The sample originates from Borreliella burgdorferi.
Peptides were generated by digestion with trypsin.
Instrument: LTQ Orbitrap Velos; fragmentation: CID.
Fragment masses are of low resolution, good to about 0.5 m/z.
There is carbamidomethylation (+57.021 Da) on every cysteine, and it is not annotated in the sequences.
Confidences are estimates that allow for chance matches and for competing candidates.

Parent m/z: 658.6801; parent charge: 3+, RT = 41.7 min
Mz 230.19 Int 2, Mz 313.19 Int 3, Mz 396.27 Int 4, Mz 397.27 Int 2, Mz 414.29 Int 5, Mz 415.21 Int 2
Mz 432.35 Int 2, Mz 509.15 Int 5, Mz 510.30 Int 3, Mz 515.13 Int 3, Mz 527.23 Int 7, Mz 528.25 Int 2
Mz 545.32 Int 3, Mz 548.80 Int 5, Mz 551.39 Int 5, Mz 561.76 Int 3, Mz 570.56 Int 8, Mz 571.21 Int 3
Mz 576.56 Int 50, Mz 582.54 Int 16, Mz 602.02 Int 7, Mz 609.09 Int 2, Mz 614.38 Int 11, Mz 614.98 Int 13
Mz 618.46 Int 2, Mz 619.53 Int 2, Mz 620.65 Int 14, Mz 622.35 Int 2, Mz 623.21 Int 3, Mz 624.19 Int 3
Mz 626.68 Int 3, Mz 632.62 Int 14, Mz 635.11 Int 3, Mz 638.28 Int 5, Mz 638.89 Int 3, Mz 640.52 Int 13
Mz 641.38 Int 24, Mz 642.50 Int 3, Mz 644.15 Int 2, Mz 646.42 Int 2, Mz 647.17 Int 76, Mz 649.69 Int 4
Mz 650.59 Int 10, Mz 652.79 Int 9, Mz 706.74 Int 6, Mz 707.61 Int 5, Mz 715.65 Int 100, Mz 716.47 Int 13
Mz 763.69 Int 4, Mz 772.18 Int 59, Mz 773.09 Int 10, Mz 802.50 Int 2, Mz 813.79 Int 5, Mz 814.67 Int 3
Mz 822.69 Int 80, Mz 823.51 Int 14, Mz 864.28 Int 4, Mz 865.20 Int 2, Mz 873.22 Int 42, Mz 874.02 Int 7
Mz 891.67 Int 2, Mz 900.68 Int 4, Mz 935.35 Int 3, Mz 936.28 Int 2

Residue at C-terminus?
Arginine, symbol R.

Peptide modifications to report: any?
Negative.

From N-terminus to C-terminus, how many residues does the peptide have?
Residue count: 17.

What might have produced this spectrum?
DNTTIINTGNKEQIKER
Assignment confidence: 99%

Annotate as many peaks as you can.
y(6) 802.50; y(9)++ +GNK 551.39; y(10)++ +T 602.02; y(14)++ 822.69; y(15)++ +T 873.22; y(15)+++ 582.54; y(16)+++ +N 620.65; b(2) +DN 230.19; b(16)++ 900.68; b(3)-H2O 313.19; b(6)-H2O 640.52; b(6)-NH3 641.38; y(12)++ or b(13)++ 715.65; y(13)++ or b(14)++ 772.18; parent-H2O+++ 652.79; b(6)-NH3 13C 642.50

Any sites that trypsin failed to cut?
2, namely after K11 and K15.

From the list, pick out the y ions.
y6, y9, y10, y14, y15 and y16.

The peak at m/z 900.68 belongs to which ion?
The annotation at m/z 900.68 is b(16)++, which stands for the first 16 residues (DNTTIINTGNKEQIKE), charge 2+.

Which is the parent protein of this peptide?
Chaperonin GroEL (groEL, P0C923), residues 327 to 343.